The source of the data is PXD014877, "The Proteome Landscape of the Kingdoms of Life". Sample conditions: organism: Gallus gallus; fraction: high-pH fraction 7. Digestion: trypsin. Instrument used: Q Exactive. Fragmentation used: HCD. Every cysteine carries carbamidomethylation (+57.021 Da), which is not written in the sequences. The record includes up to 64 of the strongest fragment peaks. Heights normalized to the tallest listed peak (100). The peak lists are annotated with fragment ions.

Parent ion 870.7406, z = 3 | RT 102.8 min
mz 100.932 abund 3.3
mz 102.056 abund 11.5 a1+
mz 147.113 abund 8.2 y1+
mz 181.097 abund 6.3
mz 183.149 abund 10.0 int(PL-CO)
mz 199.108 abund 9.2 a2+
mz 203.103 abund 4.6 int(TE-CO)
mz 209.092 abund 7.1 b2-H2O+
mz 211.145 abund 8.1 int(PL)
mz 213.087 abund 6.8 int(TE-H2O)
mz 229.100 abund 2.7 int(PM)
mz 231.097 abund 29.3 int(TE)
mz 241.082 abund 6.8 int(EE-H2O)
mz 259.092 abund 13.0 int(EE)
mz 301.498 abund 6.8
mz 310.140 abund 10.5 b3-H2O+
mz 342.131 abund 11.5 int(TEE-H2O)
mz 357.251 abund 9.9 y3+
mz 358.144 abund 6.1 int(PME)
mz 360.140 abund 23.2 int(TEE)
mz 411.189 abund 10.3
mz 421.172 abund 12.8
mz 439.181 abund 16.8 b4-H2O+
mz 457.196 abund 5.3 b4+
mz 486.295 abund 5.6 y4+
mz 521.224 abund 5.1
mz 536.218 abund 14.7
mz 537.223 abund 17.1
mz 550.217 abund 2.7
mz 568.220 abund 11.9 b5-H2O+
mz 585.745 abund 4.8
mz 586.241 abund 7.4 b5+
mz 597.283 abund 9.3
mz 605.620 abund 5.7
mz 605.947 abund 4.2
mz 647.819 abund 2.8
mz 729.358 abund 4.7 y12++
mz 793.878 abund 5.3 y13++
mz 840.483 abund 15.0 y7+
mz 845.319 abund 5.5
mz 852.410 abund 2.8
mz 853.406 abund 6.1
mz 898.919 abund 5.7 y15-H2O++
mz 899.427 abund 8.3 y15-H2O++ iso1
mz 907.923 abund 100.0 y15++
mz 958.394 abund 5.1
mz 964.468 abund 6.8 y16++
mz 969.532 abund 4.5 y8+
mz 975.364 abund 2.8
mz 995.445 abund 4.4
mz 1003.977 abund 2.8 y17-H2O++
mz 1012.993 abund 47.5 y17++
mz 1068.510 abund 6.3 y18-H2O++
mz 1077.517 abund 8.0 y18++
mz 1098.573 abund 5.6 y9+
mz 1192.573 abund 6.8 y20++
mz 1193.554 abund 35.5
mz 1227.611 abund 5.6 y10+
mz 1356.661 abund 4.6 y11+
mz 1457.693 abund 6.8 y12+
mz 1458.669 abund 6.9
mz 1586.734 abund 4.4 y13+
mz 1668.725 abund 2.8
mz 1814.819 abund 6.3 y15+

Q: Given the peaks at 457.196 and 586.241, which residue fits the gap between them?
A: The distance between the peaks is 129.045, which fits the residue mass of glutamate (E), 129.043.

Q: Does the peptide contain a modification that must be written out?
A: No modifications to list.

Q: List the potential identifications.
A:
1) EPTEEPLPMETEEEEPKEEPIK (99%)

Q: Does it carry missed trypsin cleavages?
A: n = 1; after K17.